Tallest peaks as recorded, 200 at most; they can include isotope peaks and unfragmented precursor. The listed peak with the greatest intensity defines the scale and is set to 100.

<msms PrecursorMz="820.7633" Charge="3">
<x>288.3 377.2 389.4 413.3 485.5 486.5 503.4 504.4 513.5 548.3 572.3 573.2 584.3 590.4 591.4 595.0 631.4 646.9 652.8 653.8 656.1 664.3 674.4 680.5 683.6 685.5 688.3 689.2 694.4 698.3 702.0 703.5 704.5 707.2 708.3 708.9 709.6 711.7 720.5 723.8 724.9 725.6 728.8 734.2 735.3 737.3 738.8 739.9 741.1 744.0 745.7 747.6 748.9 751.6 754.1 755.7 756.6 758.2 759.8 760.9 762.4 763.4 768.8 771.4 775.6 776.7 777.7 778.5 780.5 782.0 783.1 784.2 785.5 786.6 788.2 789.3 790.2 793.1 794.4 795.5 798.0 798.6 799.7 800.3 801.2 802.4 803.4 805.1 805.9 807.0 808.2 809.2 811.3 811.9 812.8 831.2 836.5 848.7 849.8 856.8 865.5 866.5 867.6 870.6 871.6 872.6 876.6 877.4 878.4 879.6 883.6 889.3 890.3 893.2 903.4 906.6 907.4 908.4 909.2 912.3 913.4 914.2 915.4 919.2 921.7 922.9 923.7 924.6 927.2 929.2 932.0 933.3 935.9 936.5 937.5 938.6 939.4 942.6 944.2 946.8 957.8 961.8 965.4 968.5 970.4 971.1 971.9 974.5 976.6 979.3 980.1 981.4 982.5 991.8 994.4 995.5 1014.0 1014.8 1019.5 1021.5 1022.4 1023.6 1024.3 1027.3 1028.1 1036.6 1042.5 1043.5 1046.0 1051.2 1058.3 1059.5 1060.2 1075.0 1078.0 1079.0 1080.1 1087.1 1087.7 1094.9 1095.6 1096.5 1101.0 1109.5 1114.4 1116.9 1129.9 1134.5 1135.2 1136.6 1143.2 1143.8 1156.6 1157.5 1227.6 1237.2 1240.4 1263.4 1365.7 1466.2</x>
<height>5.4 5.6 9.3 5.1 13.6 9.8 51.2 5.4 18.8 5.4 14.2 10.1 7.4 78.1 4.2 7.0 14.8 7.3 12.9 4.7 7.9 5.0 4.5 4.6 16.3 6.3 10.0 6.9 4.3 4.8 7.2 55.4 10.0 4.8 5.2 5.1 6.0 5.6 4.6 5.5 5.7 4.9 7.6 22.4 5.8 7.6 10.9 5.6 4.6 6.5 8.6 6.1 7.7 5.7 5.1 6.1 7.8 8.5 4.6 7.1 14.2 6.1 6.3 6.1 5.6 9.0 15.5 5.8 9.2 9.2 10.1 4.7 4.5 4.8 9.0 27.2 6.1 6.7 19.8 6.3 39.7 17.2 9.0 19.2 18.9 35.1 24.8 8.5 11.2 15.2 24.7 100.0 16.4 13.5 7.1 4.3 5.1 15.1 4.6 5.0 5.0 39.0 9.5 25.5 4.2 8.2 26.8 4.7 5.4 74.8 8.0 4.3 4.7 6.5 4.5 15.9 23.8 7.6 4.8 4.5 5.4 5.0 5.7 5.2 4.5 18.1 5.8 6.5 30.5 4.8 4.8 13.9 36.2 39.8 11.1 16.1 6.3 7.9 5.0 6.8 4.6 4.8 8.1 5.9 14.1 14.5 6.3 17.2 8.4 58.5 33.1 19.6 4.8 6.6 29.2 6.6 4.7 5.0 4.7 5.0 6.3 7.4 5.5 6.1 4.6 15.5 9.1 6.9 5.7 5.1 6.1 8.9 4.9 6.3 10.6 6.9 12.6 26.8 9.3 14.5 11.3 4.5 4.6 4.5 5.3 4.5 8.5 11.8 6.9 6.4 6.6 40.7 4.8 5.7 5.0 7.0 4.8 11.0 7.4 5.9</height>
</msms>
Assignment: KFEILYINESQTGAYISNTLR
Estimated confidence: 99%
Could also be: none in contention
Modifications: none; Calculated mass: 2459.2696 Da; Matched intensity: 35%; Bond coverage: 14 of 20; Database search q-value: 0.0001; Measured neutral mass: 2459.268 Da; Residues whose order the peaks leave open: K1-L5, E9-Q11
Assignments: y2 at 288.3 | y3 at 389.4 | y4 at 503.4 | y4 iso1 at 504.4 | y5-H2O at 572.3 | y5 at 590.4 | y5 iso1 at 591.4 | b5 at 631.4 | b11++ at 683.6 | y6 at 703.5 | y6 iso1 at 704.5 | b12++ at 734.2 | b13++ at 762.4 | y14++ at 777.7 | b6 at 794.4 | b6 iso1 at 795.5 | b14++ at 798.0 | y7 at 866.5 | y7 iso1 at 867.6 | b15-H2O++ at 870.6 | b15++ at 879.6 | b16-H2O++ at 927.2 | b16++ at 935.9 | y9-H2O at 976.6 | b17++ at 979.3 | y9 at 994.4 | y9 iso1 at 995.5 | b8 at 1021.5 | b18++ at 1036.6 | b19++ at 1087.1 | y10 at 1095.6 | y10 iso1 at 1096.5 | b20++ at 1143.8 | b11 at 1365.7

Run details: Organisms in this study: Bathymodiolus thermophilus and Bathymodiolus azoricus. Sample details: material: gill tissue. The protease used was trypsin. Low-resolution MS/MS; allow 0.5 m/z on fragment masses.